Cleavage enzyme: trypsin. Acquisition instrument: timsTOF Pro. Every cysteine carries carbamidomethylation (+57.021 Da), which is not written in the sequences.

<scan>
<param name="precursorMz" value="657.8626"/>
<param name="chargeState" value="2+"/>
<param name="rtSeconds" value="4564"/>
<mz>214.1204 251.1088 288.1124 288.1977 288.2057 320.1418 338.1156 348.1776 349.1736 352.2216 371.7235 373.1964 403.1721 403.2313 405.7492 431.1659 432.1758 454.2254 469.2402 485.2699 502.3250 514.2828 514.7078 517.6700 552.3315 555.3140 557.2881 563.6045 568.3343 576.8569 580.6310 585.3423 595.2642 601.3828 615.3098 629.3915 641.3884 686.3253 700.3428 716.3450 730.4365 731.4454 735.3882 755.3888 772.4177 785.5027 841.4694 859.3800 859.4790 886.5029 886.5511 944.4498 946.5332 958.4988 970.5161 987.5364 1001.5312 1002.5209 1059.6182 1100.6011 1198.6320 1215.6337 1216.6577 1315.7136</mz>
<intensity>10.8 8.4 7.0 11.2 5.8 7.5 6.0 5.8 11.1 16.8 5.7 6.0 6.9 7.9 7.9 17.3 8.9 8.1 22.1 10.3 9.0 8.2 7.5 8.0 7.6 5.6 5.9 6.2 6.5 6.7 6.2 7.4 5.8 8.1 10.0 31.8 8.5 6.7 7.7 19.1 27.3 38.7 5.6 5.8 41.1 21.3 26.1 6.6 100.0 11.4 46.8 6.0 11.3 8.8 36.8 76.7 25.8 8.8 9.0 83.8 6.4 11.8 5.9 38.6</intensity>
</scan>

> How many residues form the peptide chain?
The peptide has 11 residues.

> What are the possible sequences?
1) VDIQETILDLR, confident

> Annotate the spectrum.
y7 859.4790
y9 1100.6011
y8 987.5364
y8-NH3 970.5161
y5 629.3915
y6 730.4365
y7-H2O 841.4694
y10 1215.6337
y8-H2O++ 485.2699
y3 403.2313
b6 686.3253
y10-NH3 1198.6320
y2 288.2057

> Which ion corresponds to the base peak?
You are looking at y7 at m/z 859.4790, which corresponds to the last 7 residues (ETILDLR), charge 1+.

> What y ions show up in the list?
y2, y3, y5, y6, y7, y8, y9 and y10.

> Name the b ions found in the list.
b6.